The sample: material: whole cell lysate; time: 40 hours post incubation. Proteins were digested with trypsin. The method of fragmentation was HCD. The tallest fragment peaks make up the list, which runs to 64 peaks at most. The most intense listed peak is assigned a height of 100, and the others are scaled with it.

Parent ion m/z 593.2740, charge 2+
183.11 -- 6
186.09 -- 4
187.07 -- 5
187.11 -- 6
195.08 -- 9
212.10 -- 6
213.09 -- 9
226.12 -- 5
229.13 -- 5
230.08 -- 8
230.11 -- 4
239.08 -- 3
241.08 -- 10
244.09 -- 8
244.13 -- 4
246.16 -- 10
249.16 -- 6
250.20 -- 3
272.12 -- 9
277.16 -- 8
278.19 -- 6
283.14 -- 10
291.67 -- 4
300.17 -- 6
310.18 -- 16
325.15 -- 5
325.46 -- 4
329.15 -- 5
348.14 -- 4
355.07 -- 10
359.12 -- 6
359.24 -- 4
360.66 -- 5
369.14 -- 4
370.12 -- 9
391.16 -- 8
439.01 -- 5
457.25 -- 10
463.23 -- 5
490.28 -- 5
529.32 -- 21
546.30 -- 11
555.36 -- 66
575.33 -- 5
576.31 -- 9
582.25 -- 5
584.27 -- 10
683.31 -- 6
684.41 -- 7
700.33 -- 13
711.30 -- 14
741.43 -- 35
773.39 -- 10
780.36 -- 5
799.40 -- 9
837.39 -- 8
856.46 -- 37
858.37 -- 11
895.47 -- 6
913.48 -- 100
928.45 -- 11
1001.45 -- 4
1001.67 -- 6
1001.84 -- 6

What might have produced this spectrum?
QEEVNEFYK (0.99)

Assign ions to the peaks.
a2 230.11, b2-NH3 241.08, y2 310.18, b3-H2O 369.14, b3-NH3 370.12, y3 457.25, b5-H2O 582.25, precursor-H2O^2+ 584.27, y5-NH3 683.31, y5 700.33, b6-H2O 711.30, y6 799.40, b7-H2O 858.37, y7 928.45